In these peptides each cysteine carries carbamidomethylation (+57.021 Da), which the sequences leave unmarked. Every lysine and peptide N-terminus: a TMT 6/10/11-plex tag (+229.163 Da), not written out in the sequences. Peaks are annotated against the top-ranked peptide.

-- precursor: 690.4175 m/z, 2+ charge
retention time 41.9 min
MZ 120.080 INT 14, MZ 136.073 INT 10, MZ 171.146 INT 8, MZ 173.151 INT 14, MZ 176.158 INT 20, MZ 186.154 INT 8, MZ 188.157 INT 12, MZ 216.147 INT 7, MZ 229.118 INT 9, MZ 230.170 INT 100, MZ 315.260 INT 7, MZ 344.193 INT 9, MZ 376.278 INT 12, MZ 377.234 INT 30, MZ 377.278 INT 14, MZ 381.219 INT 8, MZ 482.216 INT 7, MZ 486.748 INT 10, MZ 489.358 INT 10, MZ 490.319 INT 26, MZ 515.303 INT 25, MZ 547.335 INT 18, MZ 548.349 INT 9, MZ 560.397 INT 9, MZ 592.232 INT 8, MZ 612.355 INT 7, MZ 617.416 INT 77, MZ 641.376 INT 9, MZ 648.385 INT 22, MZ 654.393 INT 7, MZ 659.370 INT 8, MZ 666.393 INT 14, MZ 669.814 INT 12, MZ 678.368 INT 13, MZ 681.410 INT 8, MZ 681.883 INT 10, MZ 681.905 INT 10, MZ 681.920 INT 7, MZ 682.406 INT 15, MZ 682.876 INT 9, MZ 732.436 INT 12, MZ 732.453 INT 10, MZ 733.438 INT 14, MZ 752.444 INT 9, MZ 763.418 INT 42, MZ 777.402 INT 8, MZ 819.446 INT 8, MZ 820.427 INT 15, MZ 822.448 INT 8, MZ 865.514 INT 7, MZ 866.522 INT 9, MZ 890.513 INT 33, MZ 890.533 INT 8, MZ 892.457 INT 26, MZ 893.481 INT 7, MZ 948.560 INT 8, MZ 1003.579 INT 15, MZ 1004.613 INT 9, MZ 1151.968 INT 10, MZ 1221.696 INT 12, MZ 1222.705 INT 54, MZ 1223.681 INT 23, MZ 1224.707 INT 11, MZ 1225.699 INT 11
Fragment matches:
230.170  cleaved tag
617.416  y4
763.418  b5
890.513  y7
377.234  b1
490.319  b2
648.385  b4
547.335  b3
820.427  b6
682.406  prec-NH3++ iso1
1003.579  y8
120.080  immonium F
376.278  y1
732.453  y5
681.905  prec-NH3++
560.397  y3
681.410  prec-H2O++
Best hit: FLGTDGLAK
Assignment confidence: 99%
Next best: nothing close
Mods: only the fixed ones
Chemical formula: C58[13C]8H108N12[15N]2O17
Precursor mass error: -1.6 ppm
Explained intensity: 45%
Bond coverage: 7 of 8
Neutral mass: 1378.820 Da

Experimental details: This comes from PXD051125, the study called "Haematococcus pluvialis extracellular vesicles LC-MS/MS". Sample details: organism: Haematococcus pluvialis; material: extracellular vesicles from culture medium; treatment: high light (350 µmol/m2/s) and sodium acetate (45 mM) stress; extract: exosome protein extraction kit, tryptic peptides; method: TMT labelling, HPLC fractionation, LC-MS/MS. Enzyme used for proteolysis: trypsin.